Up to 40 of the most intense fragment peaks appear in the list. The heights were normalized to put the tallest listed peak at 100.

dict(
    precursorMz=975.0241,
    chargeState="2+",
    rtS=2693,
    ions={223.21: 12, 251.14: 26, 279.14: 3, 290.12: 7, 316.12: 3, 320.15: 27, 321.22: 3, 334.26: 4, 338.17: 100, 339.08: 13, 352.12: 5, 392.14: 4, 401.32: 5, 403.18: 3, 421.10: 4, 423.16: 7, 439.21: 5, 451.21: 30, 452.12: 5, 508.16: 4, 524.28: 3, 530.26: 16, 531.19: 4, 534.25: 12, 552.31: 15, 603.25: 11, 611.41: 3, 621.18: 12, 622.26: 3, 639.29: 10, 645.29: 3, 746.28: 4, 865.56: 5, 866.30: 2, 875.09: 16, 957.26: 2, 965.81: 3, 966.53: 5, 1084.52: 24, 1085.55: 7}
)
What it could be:
#1 SLHLTSPEPIQTDELLR [99%]
Theoretical neutral mass: 1948.0266 Da
Precursor mass error: +3.6 ppm
Intensity explained: 70%
Bonds covered: 10 of 16
Protein: Isochorismate synthase DhbC (dhbC, P45744)
Protein positions: 151-167
Assigned peaks: b_3-H2O 320.15 | b_3 338.17 | y_3 401.32 | a_4 423.16 | b_4 451.21 | b_4 isotope 452.12 | a_5 524.28 | y_4 530.26 | y_4 isotope 531.19 | b_5-H2O 534.25 | b_5 552.31 | a_6 611.41 | b_6-H2O 621.18 | b_6 639.29 | y_5 645.29 | y_6 746.28 | y_15++ 875.09 | y_9 1084.52 | y_9 isotope 1085.55

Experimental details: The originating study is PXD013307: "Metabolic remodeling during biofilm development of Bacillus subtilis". Source organism: Bacillus subtilis subsp. subtilis NCIB 3610 = ATCC 6051 = DSM 10. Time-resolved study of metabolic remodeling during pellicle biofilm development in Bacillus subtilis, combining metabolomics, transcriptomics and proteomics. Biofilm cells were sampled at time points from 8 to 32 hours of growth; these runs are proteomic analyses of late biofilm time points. Experimental condition: strain: NCIB 3610; material: pellicle biofilm cells; time: 32 h. For digestion, trypsin was used. Fragmentation used: HCD. Fragments were measured at unit resolution, so match them within 0.5 m/z.